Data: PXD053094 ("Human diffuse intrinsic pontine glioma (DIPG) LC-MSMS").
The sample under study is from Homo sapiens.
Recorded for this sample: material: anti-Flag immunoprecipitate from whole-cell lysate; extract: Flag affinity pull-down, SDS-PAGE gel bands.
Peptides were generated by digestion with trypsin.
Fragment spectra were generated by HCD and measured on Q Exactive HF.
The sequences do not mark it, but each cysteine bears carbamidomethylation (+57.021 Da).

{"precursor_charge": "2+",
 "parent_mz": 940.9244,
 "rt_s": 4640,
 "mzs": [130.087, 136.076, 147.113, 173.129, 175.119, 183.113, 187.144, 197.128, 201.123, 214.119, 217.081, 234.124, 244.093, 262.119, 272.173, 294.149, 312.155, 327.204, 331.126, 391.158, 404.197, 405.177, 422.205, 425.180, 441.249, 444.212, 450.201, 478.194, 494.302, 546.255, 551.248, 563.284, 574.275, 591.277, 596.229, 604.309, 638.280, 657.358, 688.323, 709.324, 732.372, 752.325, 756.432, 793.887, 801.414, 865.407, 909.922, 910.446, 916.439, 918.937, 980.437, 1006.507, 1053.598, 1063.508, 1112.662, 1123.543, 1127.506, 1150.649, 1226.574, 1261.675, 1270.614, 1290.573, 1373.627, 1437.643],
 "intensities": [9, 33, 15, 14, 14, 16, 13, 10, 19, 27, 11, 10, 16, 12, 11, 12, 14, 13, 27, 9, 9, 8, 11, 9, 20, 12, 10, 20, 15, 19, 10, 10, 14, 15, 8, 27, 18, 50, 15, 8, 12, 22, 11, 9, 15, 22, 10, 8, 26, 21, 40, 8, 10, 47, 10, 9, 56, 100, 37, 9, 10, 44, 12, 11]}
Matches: {"ISENFYFDLNSEQM(ox)K": "confident"}
Monoisotopic mass: 1879.8298 Da; Precursor error: +2.3 ppm; Explained intensity: 53%; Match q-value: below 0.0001; Species: Homo sapiens; Precursor neutral mass: 1879.834 Da; Order not fixed by the main ion series: I1-S2, E3-N4
Interpreted peaks:
y1 +K	147.11
y2 +M(ox)	294.15
y3 +Q	422.21
y4 +E	551.25
y5 +S	638.28
y6 +N	752.33
y7 +L	865.41
y8 +D	980.44
y9 +F	1127.51
y10 +Y	1290.57
y11 +F	1437.64
b2 +IS	201.12
b4 +EN	444.21
b5 +F	591.28
y1-NH3	130.09
y3-H2O	404.20
y3-NH3	405.18
y6-CH4SO	688.32
y7-CH4SO	801.41
y8-CH4SO	916.44
y9-CH4SO	1063.51
y10-CH4SO	1226.57
b2-H2O	183.11
b3-H2O	312.16
a2	173.13
a5	563.28
int(SEN)	331.13
int(ENF)	391.16
int(NFY)	425.18
int(SENF)	478.19
immonium Y	136.08